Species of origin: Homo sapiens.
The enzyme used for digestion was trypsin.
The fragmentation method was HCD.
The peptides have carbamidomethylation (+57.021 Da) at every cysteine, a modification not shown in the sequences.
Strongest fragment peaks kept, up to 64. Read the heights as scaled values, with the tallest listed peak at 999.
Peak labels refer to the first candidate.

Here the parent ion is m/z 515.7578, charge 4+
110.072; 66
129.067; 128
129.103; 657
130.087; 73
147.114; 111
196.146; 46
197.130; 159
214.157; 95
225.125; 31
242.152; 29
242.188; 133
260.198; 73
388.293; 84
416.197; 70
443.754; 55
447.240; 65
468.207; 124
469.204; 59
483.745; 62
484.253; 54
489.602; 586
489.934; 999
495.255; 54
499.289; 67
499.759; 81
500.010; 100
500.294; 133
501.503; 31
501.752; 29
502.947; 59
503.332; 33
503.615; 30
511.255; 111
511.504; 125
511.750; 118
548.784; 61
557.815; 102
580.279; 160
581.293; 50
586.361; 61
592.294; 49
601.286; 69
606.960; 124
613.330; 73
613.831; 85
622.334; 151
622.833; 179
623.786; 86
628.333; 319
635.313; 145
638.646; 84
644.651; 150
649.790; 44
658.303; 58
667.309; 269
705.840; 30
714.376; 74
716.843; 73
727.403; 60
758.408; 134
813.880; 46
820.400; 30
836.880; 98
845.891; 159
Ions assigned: y1 +K = 147.114; y2 +L = 260.198; y3 +K = 388.293; y8^2+ = 511.750; y9^2+ +H = 580.279; y10^2+ +S = 623.786; y10^3+ = 416.197; y11^2+ +S = 667.309; y12^2+ +V = 716.843; y14^2+ +EE = 845.891; y15^3+ +K = 606.960; y16^3+ +L = 644.651; y16^4+ = 483.745; y17^4+ +A = 501.503; b2 +GA = 129.067; b3 +L = 242.152; b5 +KE = 499.289; b6 +E = 628.333; b7 +V = 727.403; b13^2+ = 705.840; b17^3+ = 638.646; y1-H2O = 129.103; y1-NH3 = 130.087; y2-H2O = 242.188; y5-CH4SO = 586.361; y11-CH4SO^2+ = 635.313; y11-H2O^2+ = 658.303; y14-H2O^2+ = 836.880; a3 = 214.157; parent-CH4SO^4+ = 499.759; parent-H2O^4+ = 511.255; parent-NH3^4+ = 511.504; imm. H = 110.072; parent-CH4SO^4+ isotope = 500.010; y17^4+ isotope = 501.752
Suggested sequence: GALKEEVSSHDQEM(ox)DKLK, probability 99%
Elemental formula: C85H142N24O33S
Calculated monoisotopic mass: 2058.9892 Da
Precursor mass error: +6.3 ppm
Bonds covered: 14 of 17
Protein: Cingulin-like protein 1 (CGNL1, Q0VF96)
Protein positions: 765-782
Residues the ladder does not order: D11-E13, M14-D15